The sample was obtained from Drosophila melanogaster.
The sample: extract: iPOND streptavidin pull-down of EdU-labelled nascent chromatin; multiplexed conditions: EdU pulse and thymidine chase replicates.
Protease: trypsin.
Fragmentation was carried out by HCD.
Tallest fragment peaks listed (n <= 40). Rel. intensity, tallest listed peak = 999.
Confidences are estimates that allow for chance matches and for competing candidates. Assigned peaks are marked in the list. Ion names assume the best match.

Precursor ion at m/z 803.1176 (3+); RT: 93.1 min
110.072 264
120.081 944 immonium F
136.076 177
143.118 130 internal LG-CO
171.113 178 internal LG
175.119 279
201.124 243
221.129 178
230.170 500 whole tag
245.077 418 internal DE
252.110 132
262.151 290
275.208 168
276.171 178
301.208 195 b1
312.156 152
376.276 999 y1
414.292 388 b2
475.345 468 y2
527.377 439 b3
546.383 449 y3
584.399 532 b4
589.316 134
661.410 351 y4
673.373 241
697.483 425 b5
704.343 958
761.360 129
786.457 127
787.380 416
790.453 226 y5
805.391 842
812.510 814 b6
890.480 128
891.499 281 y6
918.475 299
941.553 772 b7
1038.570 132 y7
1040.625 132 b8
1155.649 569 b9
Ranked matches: {"[TMT6plex]-ALLGLDEVDLTFTEDAVK[TMT6plex]": 0.99}
Mods: a TMT 6/10/11-plex tag on the N-terminus and a TMT 6/10/11-plex tag on K18; Monoisotopic mass: 2406.3300 Da; Bond coverage: 16 of 17; From protein: Caseinolytic protease chaperone subunit, isoform C (ClpX, A0A0B4LID7); Protein positions: 566-583; Organism: Drosophila melanogaster; Precursor neutral mass: 2406.331 Da